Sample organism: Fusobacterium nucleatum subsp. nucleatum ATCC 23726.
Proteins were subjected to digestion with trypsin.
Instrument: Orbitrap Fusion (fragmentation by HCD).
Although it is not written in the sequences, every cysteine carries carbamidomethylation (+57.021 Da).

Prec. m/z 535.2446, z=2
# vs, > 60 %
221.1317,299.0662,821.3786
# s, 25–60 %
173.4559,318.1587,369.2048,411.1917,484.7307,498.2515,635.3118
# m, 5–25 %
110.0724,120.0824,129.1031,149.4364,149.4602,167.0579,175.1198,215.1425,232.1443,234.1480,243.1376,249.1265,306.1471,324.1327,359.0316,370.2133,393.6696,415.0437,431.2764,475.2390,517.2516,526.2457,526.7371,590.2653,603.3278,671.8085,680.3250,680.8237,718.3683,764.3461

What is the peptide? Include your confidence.
#1 TFGEHEHGR (confidence 99%)

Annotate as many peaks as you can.
175.1198,y1
232.1443,y2
369.2048,y3
498.2515,y4
635.3118,y5
318.1587,y5++
764.3461,y6
821.3786,y7
411.1917,y7++
484.7307,y8++
249.1265,b2
306.1471,b3
221.1317,a2
526.2457,prec-H2O++
526.7371,prec-NH3++
324.1327,int. GEH
110.0724,imm(H)
120.0824,imm(F)

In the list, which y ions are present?
y1, y2, y3, y4, y5, y6, y7 and y8.

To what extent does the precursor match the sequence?
Calc. m/z 535.2441, error +0.9 ppm.